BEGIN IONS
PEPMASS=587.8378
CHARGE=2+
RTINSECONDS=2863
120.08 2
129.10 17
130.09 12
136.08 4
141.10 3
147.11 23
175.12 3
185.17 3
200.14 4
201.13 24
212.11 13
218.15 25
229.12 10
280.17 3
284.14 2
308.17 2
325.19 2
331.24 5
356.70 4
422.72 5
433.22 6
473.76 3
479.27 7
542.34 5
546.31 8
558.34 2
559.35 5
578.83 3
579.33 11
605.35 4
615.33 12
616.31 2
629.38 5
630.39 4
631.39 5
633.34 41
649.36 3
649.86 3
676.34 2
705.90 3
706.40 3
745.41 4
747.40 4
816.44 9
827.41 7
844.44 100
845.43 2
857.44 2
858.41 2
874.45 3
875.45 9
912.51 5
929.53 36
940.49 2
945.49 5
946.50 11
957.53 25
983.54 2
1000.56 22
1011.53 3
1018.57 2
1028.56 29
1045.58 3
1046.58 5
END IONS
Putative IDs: {"RFEISPNLAK": "99%"}
Mods: none
Formula: C53H87N15O15
Error: +8.9 ppm
Bond coverage: 7 of 9
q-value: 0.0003
Observed mass: 1173.661 Da
Order taken from the database: F2-E3, P6-N7
Fragment assignments: 120.08 = imm. F, 129.10 = y1-H2O, 130.09 = y1-NH3, 147.11 = y1, 200.14 = y2-H2O, 201.13 = y2-NH3, 212.11 = internal-PN, 218.15 = y2, 308.17 = b5-H2O++, 325.19 = internal-PNL, 331.24 = y3, 356.70 = b6-H2O++, 422.72 = b7++, 433.22 = b3, 479.27 = b8++, 546.31 = b4, 578.83 = precursor-H2O++, 579.33 = precursor-NH3++, 605.35 = a5, 615.33 = b5-H2O, 616.31 = b5-NH3, 633.34 = b5, 816.44 = a7, 827.41 = b7-NH3, 844.44 = b7, 929.53 = a8, 940.49 = b8-NH3, 957.53 = b8, 1000.56 = y9-H2O, 1011.53 = b9-NH3, 1018.57 = y9, 1028.56 = b9

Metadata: Digestion enzyme: trypsin. Instrument: Orbitrap Fusion Lumos (fragmentation by HCD).